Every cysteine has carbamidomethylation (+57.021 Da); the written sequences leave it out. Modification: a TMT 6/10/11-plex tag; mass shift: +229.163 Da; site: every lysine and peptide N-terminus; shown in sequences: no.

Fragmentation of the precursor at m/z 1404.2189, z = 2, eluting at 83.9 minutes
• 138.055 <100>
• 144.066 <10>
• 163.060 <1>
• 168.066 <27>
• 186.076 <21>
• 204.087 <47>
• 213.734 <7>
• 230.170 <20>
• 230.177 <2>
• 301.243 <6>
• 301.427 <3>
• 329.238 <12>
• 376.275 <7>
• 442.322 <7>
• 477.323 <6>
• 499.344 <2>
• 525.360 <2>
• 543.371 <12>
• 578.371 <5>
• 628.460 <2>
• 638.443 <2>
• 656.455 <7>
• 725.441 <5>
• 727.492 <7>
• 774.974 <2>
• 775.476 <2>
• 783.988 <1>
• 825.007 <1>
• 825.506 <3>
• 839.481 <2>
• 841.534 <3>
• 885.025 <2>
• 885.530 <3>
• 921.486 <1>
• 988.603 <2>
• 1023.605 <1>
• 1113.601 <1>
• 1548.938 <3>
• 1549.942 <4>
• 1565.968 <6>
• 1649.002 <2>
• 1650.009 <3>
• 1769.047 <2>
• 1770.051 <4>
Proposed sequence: VLTLANFTTK, glycosylated (about 1241 Da of glycan, composition uncertain) (90%)
Annotated peaks: {"138.055": "HexNAc fragment", "144.066": "HexNAc fragment", "168.066": "HexNAc-2H2O", "186.076": "HexNAc-H2O", "204.087": "HexNAc", "230.170": "whole tag", "301.243": "a1", "329.238": "b1", "376.275": "y1", "442.322": "b2", "477.323": "y2", "525.360": "b3-H2O", "543.371": "b3", "578.371": "y3", "628.460": "a4", "638.443": "b4-H2O", "656.455": "b4", "725.441": "y4", "727.492": "b5", "839.481": "y5", "841.534": "b6", "885.025": "Y1++", "885.530": "Y1++ isotope", "988.603": "b7", "1023.605": "y7", "1565.968": "Y0", "1769.047": "Y1", "1770.051": "Y1 isotope"}

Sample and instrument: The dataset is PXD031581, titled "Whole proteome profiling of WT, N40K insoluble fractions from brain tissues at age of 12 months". Sample source (organism): Mus musculus. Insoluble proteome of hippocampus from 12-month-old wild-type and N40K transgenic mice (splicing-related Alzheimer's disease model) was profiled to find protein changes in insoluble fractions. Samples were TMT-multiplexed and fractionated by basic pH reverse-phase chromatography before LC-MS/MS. Conditions of this sample: run type: fraction series; material: hippocampus; time: 12 months of age; extract: RIPA-insoluble fraction (8 M urea, 2% SDS); tmt mix: wild type and N40K transgenic; fraction: 34. Protease: trypsin. Setup: Q Exactive HF, HCD.